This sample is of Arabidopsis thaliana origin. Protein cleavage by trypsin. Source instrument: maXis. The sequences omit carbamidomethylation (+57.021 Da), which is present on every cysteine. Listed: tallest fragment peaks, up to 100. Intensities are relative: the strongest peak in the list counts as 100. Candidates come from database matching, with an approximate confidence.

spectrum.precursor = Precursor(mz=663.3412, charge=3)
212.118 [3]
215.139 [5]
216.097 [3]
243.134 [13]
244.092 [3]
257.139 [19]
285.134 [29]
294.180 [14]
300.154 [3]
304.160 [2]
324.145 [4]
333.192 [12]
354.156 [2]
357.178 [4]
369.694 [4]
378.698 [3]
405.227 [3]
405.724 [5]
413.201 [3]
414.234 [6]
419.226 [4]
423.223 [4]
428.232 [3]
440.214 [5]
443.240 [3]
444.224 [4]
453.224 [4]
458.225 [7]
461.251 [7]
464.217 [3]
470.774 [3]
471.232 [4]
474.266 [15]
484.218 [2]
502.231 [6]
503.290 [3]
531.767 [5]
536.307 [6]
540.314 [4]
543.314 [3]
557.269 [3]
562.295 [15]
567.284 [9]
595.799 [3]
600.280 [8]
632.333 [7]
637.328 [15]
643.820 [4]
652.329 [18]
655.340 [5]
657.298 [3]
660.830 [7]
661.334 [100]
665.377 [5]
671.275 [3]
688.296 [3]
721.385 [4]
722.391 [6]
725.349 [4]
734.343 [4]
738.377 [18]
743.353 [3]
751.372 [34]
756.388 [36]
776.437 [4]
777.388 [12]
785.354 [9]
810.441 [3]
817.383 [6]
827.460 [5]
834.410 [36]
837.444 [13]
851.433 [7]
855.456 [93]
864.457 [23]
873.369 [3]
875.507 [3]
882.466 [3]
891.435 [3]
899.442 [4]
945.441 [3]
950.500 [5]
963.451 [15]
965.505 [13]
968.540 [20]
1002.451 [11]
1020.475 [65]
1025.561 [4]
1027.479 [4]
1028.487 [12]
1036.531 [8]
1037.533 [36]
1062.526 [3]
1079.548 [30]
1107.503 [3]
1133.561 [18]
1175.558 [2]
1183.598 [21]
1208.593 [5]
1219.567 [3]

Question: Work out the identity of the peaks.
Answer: int(NT) at 216.097, int(GEG) at 244.092, int(IGE) at 300.154, y2 at 333.192, int(IGEG) at 357.178, b8-H2O(2+) at 369.694, b8(2+) at 378.698, b9-H2O(2+) at 419.226, b9(2+) at 428.232, y3-H2O at 443.240, y3-NH3 at 444.224, y3 at 461.251, y9-NH3(2+) at 502.231, b6 at 540.314, y4 at 562.295, y10(2+) at 567.284, b7-H2O at 637.328, b7 at 655.340, b8-H2O at 738.377, y14-H2O(2+) at 751.372, b8 at 756.388, y6 at 777.388, y7-NH3 at 817.383, a9 at 827.460, y7 at 834.410, b9-H2O at 837.444, b9 at 855.456, y8-H2O at 945.441, y8 at 963.451, b10 at 968.540, y9 at 1020.475, b11 at 1025.561, y10 at 1133.561

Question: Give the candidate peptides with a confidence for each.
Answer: {"KGPSVADTVIGEGNTTQWK": "99%"}

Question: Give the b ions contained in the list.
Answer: b6, b7, b8, b9, b10 and b11.

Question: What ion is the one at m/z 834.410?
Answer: Assignment for m/z 834.410: y7, i.e. the last 7 residues (GNTTQWK), charge 1+.

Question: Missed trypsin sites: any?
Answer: Missed after K1; count 1.